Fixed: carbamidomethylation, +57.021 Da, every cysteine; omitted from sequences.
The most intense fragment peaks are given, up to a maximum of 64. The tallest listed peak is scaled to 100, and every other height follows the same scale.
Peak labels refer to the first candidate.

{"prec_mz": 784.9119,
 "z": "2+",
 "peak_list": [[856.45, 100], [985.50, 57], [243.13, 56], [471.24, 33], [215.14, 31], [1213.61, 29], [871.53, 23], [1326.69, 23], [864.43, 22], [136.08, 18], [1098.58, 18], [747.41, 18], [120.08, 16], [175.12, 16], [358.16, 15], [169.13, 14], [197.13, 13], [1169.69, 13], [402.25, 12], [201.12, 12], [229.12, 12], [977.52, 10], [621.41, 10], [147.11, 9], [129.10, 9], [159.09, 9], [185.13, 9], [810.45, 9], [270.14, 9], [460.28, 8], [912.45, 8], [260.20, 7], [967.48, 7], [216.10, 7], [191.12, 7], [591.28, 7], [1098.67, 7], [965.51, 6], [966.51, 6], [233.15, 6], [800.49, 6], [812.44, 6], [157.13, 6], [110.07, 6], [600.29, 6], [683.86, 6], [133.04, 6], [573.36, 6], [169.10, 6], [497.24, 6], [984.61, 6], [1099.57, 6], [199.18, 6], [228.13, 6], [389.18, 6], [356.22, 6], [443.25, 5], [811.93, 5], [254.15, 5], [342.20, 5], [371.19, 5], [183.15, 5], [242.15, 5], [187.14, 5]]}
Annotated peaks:
  856.45 y7
  985.50 y8
  243.13 b2
  471.24 b4
  215.14 a2
  1213.61 y10
  1326.69 y11
  1098.58 y9
  175.12 y1
  358.16 internal ELD
  402.25 y3
  201.12 internal LD-28
  229.12 internal LD
  967.48 y8-18
  228.13 internal LN
  356.22 b3
  443.25 a4
  342.20 internal LDI
Likeliest peptide: IELDIEPT(fo)IDLNR (good)
Modified residues: formylation on T8
Formula: C68H113N17O25
Theoretical neutral mass: 1567.8094 Da
Precursor mass error: -0.1 ppm
Measured neutral mass: 1567.809 Da

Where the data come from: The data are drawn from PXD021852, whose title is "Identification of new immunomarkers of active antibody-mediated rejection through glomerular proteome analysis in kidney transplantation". Sample organism: Homo sapiens. Sample conditions: material: laser-microdissected glomeruli from FFPE kidney allograft biopsy. The protease used was trypsin. Tandem mass spectra were obtained on Orbitrap Fusion Lumos.